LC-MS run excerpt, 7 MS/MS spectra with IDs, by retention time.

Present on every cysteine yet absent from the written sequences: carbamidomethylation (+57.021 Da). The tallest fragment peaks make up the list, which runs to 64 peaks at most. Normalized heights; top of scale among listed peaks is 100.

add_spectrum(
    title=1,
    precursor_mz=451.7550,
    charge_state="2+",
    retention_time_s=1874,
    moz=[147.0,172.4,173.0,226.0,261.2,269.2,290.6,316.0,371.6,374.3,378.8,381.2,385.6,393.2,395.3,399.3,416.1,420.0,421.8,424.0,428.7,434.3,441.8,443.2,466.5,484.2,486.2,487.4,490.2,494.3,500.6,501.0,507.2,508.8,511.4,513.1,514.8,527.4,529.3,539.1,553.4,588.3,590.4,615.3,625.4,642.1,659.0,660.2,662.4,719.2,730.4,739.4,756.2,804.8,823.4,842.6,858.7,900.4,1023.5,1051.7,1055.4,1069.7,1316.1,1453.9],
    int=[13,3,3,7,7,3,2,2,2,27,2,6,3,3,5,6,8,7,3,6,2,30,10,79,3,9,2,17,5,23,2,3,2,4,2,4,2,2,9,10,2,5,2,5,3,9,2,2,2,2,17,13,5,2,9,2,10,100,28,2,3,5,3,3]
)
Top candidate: ATDQILNK [0.99]
Neutral mass: 901.495 Da
Matched peaks:
* 147.0 = y1
* 173.0 = b2
* 261.2 = y2
* 374.3 = y3
* 399.3 = b4-NH3
* 416.1 = b4
* 443.2 = precursor-H2O 2+
* 487.4 = y4
* 511.4 = b5-H2O
* 529.3 = b5
* 615.3 = y5
* 625.4 = b6-NH3
* 730.4 = y6
* 739.4 = b7-NH3

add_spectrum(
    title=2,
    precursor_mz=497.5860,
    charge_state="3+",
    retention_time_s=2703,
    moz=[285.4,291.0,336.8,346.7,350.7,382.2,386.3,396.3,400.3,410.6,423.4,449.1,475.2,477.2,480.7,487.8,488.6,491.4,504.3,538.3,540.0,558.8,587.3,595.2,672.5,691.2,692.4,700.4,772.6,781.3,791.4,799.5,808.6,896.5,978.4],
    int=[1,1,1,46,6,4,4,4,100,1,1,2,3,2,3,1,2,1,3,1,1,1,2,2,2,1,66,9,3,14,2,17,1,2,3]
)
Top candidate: RGSTGQIVPGYEAR [0.90]
Neutral mass: 1489.736 Da
Matched peaks:
* 346.7 = y6 2+
* 350.7 = b7 2+
* 396.3 = y7 2+
* 400.3 = b8 2+
* 587.3 = b6
* 692.4 = y6
* 700.4 = b7
* 791.4 = y7
* 799.5 = b8
* 896.5 = b9

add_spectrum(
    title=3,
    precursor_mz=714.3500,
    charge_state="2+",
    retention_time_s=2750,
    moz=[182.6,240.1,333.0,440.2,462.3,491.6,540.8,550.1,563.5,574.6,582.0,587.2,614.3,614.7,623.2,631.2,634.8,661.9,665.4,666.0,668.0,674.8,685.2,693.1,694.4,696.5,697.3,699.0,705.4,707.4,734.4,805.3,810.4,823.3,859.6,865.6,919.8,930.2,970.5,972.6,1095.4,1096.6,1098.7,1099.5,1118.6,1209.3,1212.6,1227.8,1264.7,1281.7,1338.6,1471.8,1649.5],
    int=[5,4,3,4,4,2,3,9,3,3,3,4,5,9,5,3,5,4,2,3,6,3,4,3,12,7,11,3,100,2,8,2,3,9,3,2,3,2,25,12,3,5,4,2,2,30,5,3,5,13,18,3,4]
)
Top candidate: VTEKFEMTEADK [0.99]
Neutral mass: 1426.685 Da
Matched peaks:
* 440.2 = b4-H2O
* 462.3 = y4
* 550.1 = y9 2+
* 563.5 = y5
* 587.2 = b5-H2O
* 614.7 = y10 2+
* 694.4 = y6
* 705.4 = precursor-H2O 2+
* 734.4 = b6
* 805.3 = y7-H2O
* 823.3 = y7
* 865.6 = b7
* 970.5 = y8
* 1095.4 = b9
* 1098.7 = y9
* 1227.8 = y10
* 1264.7 = b11-NH3
* 1281.7 = b11

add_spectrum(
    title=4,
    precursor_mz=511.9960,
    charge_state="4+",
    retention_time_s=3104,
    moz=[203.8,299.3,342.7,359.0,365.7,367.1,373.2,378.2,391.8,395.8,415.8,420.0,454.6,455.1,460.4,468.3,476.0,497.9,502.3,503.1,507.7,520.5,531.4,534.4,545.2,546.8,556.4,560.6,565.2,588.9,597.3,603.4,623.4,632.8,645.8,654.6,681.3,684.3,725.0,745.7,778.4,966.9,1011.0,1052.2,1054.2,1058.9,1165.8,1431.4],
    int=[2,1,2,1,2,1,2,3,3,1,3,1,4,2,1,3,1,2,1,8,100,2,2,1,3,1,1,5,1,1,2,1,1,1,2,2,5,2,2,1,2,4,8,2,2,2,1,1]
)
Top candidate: GTVHLHHDMVYASETYGK [0.90]
Neutral mass: 2043.955 Da
Matched peaks:
* 342.7 = y6 2+
* 391.8 = b7 2+
* 454.6 = b12 3+
* 468.3 = y4
* 507.7 = precursor-H2O 4+
* 560.6 = b15 3+
* 681.3 = b12 2+
* 684.3 = y6

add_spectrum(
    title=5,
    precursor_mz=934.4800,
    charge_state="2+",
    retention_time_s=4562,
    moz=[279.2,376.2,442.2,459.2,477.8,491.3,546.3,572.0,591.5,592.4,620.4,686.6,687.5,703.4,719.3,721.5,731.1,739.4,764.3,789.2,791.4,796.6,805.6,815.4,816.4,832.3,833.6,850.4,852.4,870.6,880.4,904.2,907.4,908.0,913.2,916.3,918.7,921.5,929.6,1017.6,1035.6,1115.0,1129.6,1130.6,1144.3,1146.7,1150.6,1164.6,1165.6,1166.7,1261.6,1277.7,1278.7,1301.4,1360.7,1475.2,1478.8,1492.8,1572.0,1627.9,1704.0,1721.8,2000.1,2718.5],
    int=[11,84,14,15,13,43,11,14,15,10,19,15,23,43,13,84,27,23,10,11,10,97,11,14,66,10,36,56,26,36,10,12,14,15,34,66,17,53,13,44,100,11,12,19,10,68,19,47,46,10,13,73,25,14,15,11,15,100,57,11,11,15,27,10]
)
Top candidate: LYNSLLENAETEDTKK [0.99]
Neutral mass: 1866.945 Da
Matched peaks:
* 376.2 = y3
* 491.3 = y4
* 591.5 = b5
* 620.4 = y5
* 686.6 = b6-H2O
* 687.5 = b6-NH3
* 703.4 = y6-H2O
* 721.5 = y6
* 739.4 = y13 2+
* 796.6 = y14 2+
* 805.6 = a7
* 815.4 = b7-H2O
* 816.4 = b7-NH3
* 833.6 = b7
* 850.4 = y7
* 921.5 = y8
* 929.6 = b8-H2O
* 1035.6 = y9
* 1129.6 = b10-H2O
* 1130.6 = b10-NH3
* 1164.6 = y10
* 1277.7 = y11
* 1278.7 = y11 isotope
* 1360.7 = b12-NH3
* 1492.8 = b13
* 1704.0 = b15-H2O
* 1721.8 = b15

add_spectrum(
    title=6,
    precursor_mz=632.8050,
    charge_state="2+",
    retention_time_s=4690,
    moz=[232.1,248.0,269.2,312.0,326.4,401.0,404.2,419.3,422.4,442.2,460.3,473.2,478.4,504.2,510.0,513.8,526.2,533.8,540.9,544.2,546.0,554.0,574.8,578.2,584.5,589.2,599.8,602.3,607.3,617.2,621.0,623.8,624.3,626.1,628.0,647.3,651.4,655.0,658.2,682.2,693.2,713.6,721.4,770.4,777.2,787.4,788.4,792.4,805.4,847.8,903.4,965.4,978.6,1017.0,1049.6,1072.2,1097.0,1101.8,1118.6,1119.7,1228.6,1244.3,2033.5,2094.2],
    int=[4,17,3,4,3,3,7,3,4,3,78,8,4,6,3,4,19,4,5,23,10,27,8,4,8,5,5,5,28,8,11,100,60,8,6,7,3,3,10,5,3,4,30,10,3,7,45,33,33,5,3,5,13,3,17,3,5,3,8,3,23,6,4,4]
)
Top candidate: GTQWANFPDTK [0.99]
Neutral mass: 1263.595 Da
Matched peaks:
* 248.0 = y2
* 269.2 = b3-H2O
* 442.2 = y4-H2O
* 460.3 = y4
* 473.2 = b4
* 526.2 = b5-H2O
* 544.2 = b5
* 554.0 = y9 2+
* 589.2 = y5-H2O
* 607.3 = y5
* 623.8 = precursor-H2O 2+
* 658.2 = b6
* 721.4 = y6
* 787.4 = b7-H2O
* 788.4 = b7-NH3
* 792.4 = y7
* 805.4 = b7
* 978.6 = y8
* 1118.6 = b10
* 1119.7 = b10 isotope

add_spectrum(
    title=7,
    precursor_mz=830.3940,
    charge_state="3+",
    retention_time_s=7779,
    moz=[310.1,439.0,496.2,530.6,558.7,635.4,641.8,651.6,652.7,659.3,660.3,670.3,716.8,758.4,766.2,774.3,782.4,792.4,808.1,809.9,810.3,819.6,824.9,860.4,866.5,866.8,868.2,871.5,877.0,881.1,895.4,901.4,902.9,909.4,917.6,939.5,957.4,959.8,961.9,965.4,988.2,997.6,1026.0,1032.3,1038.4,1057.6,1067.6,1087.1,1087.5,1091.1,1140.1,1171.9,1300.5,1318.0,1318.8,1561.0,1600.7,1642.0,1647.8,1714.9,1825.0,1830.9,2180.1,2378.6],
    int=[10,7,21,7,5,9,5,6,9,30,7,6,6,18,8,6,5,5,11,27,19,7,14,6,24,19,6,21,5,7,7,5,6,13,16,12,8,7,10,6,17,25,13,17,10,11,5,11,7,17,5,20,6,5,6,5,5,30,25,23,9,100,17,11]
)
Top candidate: NPMIITDKYIQDGEIVYGEYK [0.99]
Neutral mass: 2488.160 Da
Matched peaks:
* 310.1 = y2
* 496.2 = y4
* 641.8 = y11-H2O 2+
* 659.3 = y5
* 660.3 = y5 isotope
* 670.3 = b6
* 716.8 = b12 2+
* 758.4 = y6
* 792.4 = y20 3+
* 809.9 = b14 2+
* 866.5 = b15 2+
* 871.5 = y7
* 895.4 = b8-H2O
* 901.4 = y15-H2O 2+
* 997.6 = b17 2+
* 1026.0 = b18 2+
* 1057.6 = y9
* 1140.1 = y19 2+
* 1171.9 = b20 2+
* 1300.5 = y11
* 1600.7 = b14-H2O
* 1714.9 = b15-NH3
* 1830.9 = b16
* 2180.1 = b19

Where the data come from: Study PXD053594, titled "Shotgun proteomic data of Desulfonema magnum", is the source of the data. The origin of the sample is Desulfonema magnum str. Montpellier. Recorded for this sample: material: cells; medium: benzoate; extract: whole-cell lysate, in-solution tryptic digest (shotgun). The sample was digested using trypsin. Mass spectrometer: Bruker Daltonics amaZon series. Fragment m/z values are accurate only to about 0.5.